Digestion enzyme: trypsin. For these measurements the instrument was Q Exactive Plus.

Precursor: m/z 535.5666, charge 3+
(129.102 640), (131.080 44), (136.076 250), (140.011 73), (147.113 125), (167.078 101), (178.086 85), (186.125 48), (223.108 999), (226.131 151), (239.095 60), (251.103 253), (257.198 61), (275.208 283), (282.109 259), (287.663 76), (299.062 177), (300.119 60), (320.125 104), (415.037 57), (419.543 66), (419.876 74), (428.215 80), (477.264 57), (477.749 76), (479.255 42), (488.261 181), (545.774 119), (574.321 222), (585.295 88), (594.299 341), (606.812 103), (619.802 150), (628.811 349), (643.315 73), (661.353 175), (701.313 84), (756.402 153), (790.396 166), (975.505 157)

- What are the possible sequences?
  SYS[Phospho]PDGKESPSDKK (99%)

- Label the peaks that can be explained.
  {"y1": 147.11, "y2": 275.21, "y4": 477.26, "y5": 574.32, "y5 2+": 287.66, "y6": 661.35, "y7": 790.40, "y9": 975.51, "y9 2+": 488.26, "y10 2+": 545.77, "y11 2+": 594.30, "b2": 251.10, "y1-H2O": 129.10, "y2-H2O": 257.20, "y9-H2O 2+": 479.26, "y11-H2O 2+": 585.30, "y12-H3PO4 2+": 628.81, "b3-H3PO4": 320.13, "a2": 223.11, "internal-GK": 186.13, "internal-PSD-H2O": 282.11, "internal-PSD": 300.12, "internal-PSDK": 428.22, "immonium Y": 136.08}

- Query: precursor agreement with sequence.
  Theoretical m/z 535.5662; mass error +0.8 ppm.

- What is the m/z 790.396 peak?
  m/z 790.396, ion y7, the last 7 residues (ESPSDKK), charge 1+.

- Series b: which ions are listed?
  b2.

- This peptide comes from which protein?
  Matrin-3 (MATR3, P43243), residues 596 to 609.